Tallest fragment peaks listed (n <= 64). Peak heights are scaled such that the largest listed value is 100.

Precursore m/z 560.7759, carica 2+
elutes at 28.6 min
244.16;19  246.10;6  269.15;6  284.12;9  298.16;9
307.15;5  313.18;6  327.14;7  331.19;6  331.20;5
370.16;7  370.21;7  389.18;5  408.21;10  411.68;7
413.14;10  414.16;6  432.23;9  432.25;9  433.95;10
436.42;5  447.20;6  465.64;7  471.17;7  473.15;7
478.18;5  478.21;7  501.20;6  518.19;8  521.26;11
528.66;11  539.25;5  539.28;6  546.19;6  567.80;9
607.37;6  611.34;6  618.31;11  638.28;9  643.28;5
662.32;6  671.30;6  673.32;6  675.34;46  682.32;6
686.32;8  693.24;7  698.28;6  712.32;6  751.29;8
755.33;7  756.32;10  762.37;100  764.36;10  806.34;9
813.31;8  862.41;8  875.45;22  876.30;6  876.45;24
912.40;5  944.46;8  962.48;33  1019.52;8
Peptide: TGSLSGWTSPK
ID confidence: 0.99
PTMs: none; Chemical formula: C49H77N13O17; Precursor error: -16.8 ppm; Matched intensity: 46%; Precursor neutral mass: 1119.537 Da; Residues whose order the peaks leave open: P10-K11
Explained peaks:
- y2+, 244.16
- y3+, 331.20
- y4+, 432.23
- y5+, 618.31
- y6+, 675.34
- y7+, 762.37
- y8+, 875.45
- y9+, 962.48
- y10+, 1019.52
- b3+, 246.10
- y3-H2O+, 313.18
- y9-H2O+, 944.46
- b7-H2O+, 671.30
- y8+ isotope, 876.45

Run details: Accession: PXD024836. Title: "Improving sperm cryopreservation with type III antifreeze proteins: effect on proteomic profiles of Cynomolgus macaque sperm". Recorded for this sample: organism: Macaca fascicularis; material: sperm. The protease used was trypsin. MS used: timsTOF Pro.